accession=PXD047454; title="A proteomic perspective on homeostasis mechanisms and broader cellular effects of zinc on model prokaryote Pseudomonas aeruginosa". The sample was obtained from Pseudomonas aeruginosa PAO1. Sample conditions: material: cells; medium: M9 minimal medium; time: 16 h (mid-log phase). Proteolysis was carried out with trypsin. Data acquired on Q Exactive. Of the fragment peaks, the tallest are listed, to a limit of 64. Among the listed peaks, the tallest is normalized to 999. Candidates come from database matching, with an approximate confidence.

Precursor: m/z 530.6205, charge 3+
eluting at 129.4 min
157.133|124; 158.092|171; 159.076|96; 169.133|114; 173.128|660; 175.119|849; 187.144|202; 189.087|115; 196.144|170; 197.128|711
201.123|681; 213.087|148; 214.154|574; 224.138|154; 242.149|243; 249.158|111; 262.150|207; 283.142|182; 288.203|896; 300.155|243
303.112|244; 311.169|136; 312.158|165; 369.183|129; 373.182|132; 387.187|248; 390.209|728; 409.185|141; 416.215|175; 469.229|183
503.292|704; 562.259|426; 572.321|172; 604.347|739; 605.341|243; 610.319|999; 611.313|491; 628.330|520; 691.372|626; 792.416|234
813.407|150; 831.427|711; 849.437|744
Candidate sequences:
1. QISLADIGTSTIQSR, 99%
Mods: none
Mass error: -1.5 ppm
Source protein: Molybdenum cofactor biosynthesis protein B (moaB2, Q9HZH7)
Organism: Pseudomonas aeruginosa
Observed mass: 1588.840 Da
Residues whose order the peaks leave open: Q1-I2, S3-D6
Identified fragments: 158.092 (y1-17) | 159.076 (int(GT)) | 173.128 (int(IS-28)) | 175.119 (y1) | 189.087 (int(TS)) | 201.123 (int(IS)) | 214.154 (a2) | 224.138 (b2-18) | 242.149 (b2) | 262.150 (y2) | 300.155 (int(LAD)) | 311.169 (b3-18) | 312.158 (b3-17) | 373.182 (y3-17) | 387.187 (int(SLAD)) | 390.209 (y3) | 416.215 (y8-18^2) | 503.292 (y4) | 604.347 (y5) | 610.319 (b6-18) | 628.330 (b6) | 691.372 (y6) | 792.416 (y7) | 831.427 (y8-18) | 849.437 (y8)